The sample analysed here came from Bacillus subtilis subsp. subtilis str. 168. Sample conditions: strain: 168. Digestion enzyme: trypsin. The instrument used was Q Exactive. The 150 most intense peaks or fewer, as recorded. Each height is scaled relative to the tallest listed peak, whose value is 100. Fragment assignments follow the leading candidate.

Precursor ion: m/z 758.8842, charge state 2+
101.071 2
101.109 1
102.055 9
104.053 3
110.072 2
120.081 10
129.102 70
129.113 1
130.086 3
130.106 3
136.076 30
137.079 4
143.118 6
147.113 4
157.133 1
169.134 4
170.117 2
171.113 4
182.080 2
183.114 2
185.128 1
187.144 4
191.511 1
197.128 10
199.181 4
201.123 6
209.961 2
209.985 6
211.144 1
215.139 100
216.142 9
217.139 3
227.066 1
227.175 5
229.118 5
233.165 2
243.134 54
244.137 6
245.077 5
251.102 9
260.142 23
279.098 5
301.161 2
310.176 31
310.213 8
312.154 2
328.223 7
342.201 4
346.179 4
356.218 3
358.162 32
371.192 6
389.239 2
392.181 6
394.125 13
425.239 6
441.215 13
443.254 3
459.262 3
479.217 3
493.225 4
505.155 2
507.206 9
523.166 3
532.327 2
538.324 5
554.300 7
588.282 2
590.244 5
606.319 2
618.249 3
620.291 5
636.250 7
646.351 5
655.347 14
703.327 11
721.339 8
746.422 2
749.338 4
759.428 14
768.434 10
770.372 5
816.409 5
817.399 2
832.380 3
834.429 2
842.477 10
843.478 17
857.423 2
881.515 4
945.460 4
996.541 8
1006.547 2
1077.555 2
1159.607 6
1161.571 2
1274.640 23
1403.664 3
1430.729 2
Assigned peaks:
| m/z | ion |
|---|---|
| 102.055 | immonium E |
| 104.053 | immonium M |
| 136.076 | immonium Y |
| 137.079 | immonium Y isotope |
| 182.080 | y1+ |
| 199.181 | IL-CO internal |
| 201.123 | DI-CO internal |
| 215.139 | a2+ |
| 216.142 | a2+ isotope |
| 227.066 | ED-H2O internal |
| 227.175 | IL internal |
| 229.118 | DI internal |
| 243.134 | b2+ |
| 244.137 | b2+ isotope |
| 245.077 | ED internal |
| 251.102 | DY-CO internal |
| 260.142 | MK internal |
| 279.098 | DY internal |
| 310.176 | y2+ |
| 310.213 | ILT-H2O internal |
| 328.223 | ILT internal |
| 342.201 | DIL internal |
| 346.179 | TLM internal |
| 358.162 | b3+ |
| 392.181 | YDI internal |
| 394.125 | DYD internal |
| 441.215 | y3+ |
| 459.262 | LTLM internal |
| 507.206 | DYDI internal |
| 523.166 | EDYD internal |
| 554.300 | y4+ |
| 636.250 | b5+ |
| 655.347 | y5+ |
| 721.339 | a6+ |
| 749.338 | b6+ |
| 768.434 | y6+ |
| 881.515 | y7+ |
| 945.460 | b8-H2O+ |
| 996.541 | y8+ |
| 1159.607 | y9+ |
| 1274.640 | y10+ |
| 1403.664 | y11+ |
Match: LEDYDILTLMKY
Confidence: firm
Monoisotopic mass: 1515.7531 Da; Share of listed intensity explained: 64%; From protein: Adenine phosphoribosyltransferase (apt, O34443); Location: 159-170; Taxon: Bacillus subtilis; Neutral mass: 1515.754 Da; Order not fixed by the main ion series: none